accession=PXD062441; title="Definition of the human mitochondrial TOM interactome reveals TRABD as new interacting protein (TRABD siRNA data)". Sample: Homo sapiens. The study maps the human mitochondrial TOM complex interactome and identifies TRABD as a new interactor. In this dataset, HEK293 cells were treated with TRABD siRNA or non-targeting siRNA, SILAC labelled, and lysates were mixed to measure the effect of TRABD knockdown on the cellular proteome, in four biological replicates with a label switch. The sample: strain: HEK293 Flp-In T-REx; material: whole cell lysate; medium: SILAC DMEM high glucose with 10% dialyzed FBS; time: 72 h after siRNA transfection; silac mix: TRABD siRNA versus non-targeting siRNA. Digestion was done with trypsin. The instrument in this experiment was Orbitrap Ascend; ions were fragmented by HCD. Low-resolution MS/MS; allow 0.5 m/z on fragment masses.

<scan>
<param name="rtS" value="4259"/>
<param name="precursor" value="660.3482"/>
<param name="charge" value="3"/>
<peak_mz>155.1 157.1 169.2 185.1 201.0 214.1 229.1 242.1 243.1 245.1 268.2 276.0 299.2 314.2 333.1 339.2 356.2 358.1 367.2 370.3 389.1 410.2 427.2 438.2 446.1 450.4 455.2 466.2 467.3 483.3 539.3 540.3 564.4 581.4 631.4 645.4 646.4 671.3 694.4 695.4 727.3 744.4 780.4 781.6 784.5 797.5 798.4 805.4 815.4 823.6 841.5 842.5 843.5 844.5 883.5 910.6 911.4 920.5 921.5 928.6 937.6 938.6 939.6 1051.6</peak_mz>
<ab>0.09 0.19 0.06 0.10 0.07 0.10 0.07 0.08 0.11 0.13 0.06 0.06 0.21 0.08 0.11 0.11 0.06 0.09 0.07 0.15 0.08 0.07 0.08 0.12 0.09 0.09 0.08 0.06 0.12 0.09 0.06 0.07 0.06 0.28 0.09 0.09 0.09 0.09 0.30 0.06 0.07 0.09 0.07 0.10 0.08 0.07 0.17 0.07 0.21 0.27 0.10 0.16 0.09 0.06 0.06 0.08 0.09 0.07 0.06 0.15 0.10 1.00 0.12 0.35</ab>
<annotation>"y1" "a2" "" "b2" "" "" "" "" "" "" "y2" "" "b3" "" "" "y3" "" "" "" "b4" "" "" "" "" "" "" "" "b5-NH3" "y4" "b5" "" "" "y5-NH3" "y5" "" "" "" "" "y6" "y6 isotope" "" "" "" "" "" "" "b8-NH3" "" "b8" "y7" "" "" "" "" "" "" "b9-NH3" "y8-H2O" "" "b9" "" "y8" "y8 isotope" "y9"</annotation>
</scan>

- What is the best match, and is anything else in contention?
    ALNALC[Carbamidomethyl]DGLIDELNQALK[Label:13C(6)15N(2)], 99%